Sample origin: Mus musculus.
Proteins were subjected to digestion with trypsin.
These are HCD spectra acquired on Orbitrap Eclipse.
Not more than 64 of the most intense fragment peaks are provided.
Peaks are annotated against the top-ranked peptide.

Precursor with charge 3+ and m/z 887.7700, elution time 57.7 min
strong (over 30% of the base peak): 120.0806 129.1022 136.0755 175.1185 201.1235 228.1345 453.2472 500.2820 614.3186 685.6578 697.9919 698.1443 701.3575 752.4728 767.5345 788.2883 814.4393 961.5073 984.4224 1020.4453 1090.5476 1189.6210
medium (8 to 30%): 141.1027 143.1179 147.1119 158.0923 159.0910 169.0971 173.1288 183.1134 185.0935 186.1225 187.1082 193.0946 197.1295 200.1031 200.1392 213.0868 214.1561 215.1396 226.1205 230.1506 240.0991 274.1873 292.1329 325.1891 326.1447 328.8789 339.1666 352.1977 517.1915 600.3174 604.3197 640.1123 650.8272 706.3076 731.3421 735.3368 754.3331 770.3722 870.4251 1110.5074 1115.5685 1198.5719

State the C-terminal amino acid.
The residue is arginine (R).

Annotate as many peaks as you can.
y1 175.1185, y2 274.1873, y4 500.2820, y5 614.3186, y6 701.3575, y7 814.4393, y8 961.5073, y9 1090.5476, y10 1189.6210, b2 201.1235, b9 1020.4453, y1-NH3 158.0923, y11-NH3^2 650.8272, b2-H2O 183.1134, a2 173.1288, internal PVQ 325.1891, internal PVQQ 453.2472, Imm-F 120.0806, Imm-W 159.0910

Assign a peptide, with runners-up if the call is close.
LSDGEQGWFPVQQVEFISNPEVR
Reliability: 0.99

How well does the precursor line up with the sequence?
Error in ppm: +0.4 (calculated m/z 887.7696).

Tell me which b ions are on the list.
b2 and b9.

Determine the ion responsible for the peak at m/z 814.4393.
The peak at m/z 814.4393 is assigned to y7, which represents the last 7 residues (ISNPEVR), charge 1+.